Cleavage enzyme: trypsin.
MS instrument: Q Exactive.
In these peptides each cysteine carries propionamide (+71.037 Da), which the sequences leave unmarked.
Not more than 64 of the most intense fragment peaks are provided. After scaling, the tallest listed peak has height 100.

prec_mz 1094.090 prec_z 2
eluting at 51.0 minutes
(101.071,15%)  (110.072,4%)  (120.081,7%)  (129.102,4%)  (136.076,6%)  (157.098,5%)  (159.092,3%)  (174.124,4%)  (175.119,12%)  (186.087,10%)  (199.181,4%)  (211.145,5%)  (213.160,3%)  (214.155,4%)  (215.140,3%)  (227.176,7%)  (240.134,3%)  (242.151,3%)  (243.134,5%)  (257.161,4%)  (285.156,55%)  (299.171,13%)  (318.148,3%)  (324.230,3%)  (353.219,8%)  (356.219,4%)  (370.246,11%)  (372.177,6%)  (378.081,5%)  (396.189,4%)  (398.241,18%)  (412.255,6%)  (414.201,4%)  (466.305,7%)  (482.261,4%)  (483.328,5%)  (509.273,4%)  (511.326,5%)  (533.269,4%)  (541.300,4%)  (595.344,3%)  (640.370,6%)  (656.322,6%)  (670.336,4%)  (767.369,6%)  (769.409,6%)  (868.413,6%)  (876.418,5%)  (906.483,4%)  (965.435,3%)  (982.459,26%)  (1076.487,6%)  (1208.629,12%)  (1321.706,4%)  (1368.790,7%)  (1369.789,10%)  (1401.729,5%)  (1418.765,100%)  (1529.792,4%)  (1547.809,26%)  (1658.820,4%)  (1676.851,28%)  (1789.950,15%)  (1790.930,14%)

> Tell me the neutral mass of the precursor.
Neutral mass: 2186.165 Da; formula: (m/z − 1.00728) × 2.

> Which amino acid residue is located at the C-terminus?
R = arginine.

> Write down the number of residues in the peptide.
Peptide length = 20 residues.

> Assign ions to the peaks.
- y1 +R, 175.119
- y5, 533.269
- y7 +SF, 767.369
- y8 +T, 868.413
- y9 +N, 982.459
- y11 +LI, 1208.629
- y12 +L, 1321.706
- y13 +P, 1418.765
- y14 +E, 1547.809
- y15 +E, 1676.851
- y16 +L, 1789.950
- b2 +VG, 157.098
- b3 +Q, 285.156
- b4 +I, 398.241
- b5 +L, 511.326
- b6 +E, 640.370
- b7 +E, 769.409
- y9-NH3, 965.435
- y13-NH3, 1401.729
- y14-H2O, 1529.792
- a2, 129.102
- a3, 257.161
- a4, 370.246
- a5, 483.328
- int GQ, 186.087
- int IL-CO, 199.181
- int PL, 211.145
- int QI-CO, 214.155
- int LE-CO, 215.140
- int IL, 227.176
- int QI, 242.151
- int LE, 243.134
- int GQI, 299.171
- int PLL, 324.230
- int ILE, 356.219
- int LEE, 372.177
- int GQIL, 412.255
- immonium Q, 101.071
- immonium F, 120.081

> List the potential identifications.
VGQILEEPLLINTSFSAAER [99%]

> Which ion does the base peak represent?
Peak m/z 1418.765 -> y13: the last 13 residues (PLLINTSFSAAER), charge 1+.